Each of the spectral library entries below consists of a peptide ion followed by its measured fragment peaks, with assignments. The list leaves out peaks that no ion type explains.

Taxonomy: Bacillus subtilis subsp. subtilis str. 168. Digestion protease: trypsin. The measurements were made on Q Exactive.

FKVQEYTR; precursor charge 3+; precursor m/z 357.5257
102.0554 ... 4 [immonium E]
120.0812 ... 100 [immonium F]
136.0760 ... 60 [immonium Y]
158.0929 ... 4 [y1-NH3]
175.1194 ... 19 [y1]
259.1406 ... 7 [b2-NH3]
276.1679 ... 33 [b2]
439.2322 ... 24 [y3]
453.7402 ... 3 [y7-NH3++]
550.2632 ... 5 [y4-H2O]
568.2756 ... 7 [y4]
615.3188 ... 6 [b5-NH3]
679.3051 ... 6 [y5-NH3]
696.3326 ... 8 [y5]
795.4020 ... 7 [b6]
923.5021 ... 9 [y7]
Certainty: 99%

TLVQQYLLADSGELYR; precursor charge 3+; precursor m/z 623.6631
101.0715 ... 47 [immonium Q]
136.0759 ... 81 [immonium Y]
157.1337 ... 11 [LA-CO internal]
158.0923 ... 7 [y1-NH3]
159.0766 ... 7 [AD-CO internal]
175.1196 ... 50 [y1]
185.1289 ... 10 [LA internal]
185.1651 ... 62 [LV-CO internal]
187.0718 ... 14 [AD internal]
187.1444 ... 66 [a2]
197.1286 ... 7 [b2-H2O]
199.1811 ... 8 [LL-CO internal]
213.1598 ... 32 [LV internal]
215.1392 ... 42 [b2]
227.1758 ... 7 [LL internal]
228.1349 ... 15 [VQ internal]
257.1241 ... 17 [QQ internal]
274.1054 ... 10 [ADS internal]
277.1548 ... 7 [YL internal]
300.1566 ... 10 [LAD internal]
314.2071 ... 8 [b3]
321.1567 ... 10 [y2-NH3]
338.1803 ... 19 [y2]
341.2188 ... 56 [LVQ internal]
405.2138 ... 7 [QYL internal]
451.2664 ... 37 [y3]
570.3241 ... 30 [b5]
637.3311 ... 54 [y5]
715.3702 ... 22 [b6-H2O]
724.3639 ... 100 [y6]
733.3859 ... 34 [b6]
821.3806 ... 7 [y7-H2O]
828.4611 ... 6 [b7-H2O]
839.3889 ... 100 [y7]
846.4673 ... 23 [b7]
892.4122 ... 11 [y8-H2O]
910.4277 ... 89 [y8]
1005.4881 ... 9 [y9-H2O]
1023.5069 ... 49 [y9]
Certainty: 99%

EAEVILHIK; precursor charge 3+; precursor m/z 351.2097
102.0555 ... 45 [a1]
110.0719 ... 60 [immonium H]
129.1027 ... 35 [y1-H2O]
130.0866 ... 34 [y1-NH3]
147.1130 ... 60 [y1]
173.0921 ... 33 [a2]
183.0768 ... 40 [b2-H2O]
199.1319 ... 9 [y3++]
201.0876 ... 18 [b2]
255.6752 ... 13 [y4++]
260.1974 ... 42 [y2]
312.1198 ... 5 [b3-H2O]
364.2347 ... 64 [ILH internal]
397.2566 ... 68 [y3]
510.3411 ... 100 [y4]
623.4245 ... 79 [y5]
833.5242 ... 34 [y7-H2O]
Certainty: 99%